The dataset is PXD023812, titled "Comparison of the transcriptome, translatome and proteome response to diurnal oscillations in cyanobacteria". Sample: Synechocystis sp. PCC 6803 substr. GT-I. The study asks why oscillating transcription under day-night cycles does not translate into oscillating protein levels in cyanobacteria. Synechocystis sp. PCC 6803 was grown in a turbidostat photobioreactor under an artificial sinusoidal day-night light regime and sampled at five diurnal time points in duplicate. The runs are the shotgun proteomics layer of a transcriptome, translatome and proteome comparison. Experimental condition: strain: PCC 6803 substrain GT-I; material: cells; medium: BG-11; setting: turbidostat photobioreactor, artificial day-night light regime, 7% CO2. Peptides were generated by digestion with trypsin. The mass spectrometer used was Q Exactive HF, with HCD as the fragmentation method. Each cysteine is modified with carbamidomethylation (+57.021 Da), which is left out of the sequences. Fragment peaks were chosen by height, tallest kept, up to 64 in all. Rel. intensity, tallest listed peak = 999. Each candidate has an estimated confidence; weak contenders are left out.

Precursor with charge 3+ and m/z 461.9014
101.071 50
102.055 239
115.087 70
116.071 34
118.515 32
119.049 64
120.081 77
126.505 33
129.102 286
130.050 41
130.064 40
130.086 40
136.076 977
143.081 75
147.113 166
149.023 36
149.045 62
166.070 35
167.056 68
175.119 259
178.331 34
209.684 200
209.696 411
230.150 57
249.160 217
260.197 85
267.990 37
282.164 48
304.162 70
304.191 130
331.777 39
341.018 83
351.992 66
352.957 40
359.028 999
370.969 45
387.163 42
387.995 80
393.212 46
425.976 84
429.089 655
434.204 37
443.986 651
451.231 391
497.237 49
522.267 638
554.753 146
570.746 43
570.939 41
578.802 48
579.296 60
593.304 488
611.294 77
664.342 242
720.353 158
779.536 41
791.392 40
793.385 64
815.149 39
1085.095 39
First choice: TKYPTEAAAFER (0.99)
Modified residues: none; Molecular formula: C62H94N16O20; Precursor mass error: -0.5 ppm; Matched intensity: 40%; Cleavages seen: 9 of 11; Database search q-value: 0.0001; Organism: Synechocystis sp.; Neutral mass: 1382.682 Da; Residues the ladder does not order: T1-K2, P4-T5
Labelled peaks: 136.08 (Y immonium) | 522.27 (y4) | 593.30 (y5) | 451.23 (y3) | 175.12 (y1) | 664.34 (y6) | 102.06 (E immonium) | 720.35 (b6) | 120.08 (F immonium) | 304.16 (y2) | 793.39 (y7) | 230.15 (b2) | 393.21 (b3) | 791.39 (b7) | 434.20 (y3-NH3)